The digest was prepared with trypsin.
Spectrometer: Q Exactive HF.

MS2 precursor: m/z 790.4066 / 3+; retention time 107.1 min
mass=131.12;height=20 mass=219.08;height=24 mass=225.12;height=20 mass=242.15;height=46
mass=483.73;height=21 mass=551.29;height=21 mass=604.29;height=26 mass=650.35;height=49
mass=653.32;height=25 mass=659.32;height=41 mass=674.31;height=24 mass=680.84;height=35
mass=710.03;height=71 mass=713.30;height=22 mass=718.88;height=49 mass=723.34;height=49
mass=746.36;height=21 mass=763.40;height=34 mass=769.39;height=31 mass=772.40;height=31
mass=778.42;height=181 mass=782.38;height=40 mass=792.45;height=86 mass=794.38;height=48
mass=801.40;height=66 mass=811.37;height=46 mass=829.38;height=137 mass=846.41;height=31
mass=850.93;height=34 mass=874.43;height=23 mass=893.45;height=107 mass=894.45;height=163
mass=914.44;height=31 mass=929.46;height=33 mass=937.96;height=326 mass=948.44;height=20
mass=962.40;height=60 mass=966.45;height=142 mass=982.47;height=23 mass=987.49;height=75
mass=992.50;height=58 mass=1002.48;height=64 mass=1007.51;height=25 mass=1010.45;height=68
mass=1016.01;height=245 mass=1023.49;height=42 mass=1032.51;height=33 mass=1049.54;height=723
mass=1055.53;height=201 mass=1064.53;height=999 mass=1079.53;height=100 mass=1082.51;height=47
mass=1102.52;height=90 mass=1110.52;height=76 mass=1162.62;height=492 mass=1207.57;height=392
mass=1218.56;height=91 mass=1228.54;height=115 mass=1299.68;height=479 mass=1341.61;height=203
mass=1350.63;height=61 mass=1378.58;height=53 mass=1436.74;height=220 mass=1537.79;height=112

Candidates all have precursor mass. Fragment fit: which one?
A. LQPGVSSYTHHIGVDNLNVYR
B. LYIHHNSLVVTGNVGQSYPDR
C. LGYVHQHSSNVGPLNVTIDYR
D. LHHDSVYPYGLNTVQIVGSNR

Chosen: A (LQPGVSSYTHHIGVDNLNVYR). b and y ions matched in the spectrum: 21 for A, 0 for B, 0 for C and 0 for D.

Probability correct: 99%
Peak labels: 551.29: y4; 778.42: y6; 893.45: y7; 992.50: y8; 1049.54: y9; 1162.62: y10; 1299.68: y11; 650.35: y11++; 1436.74: y12; 718.88: y12++; 1537.79: y13; 769.39: y13++; 850.93: y14++; 894.45: y15++; 937.96: y16++; 987.49: y17++; 1016.01: y18++; 1064.53: y19++; 710.03: y19+++; 242.15: b2; 1207.57: b11; 604.29: b11++; 1032.51: y9-NH3; 929.46: y16-NH3++; 1055.53: y19-H2O++; 225.12: b2-NH3; 680.84: b13-NH3++; 1007.51: b19-H2O++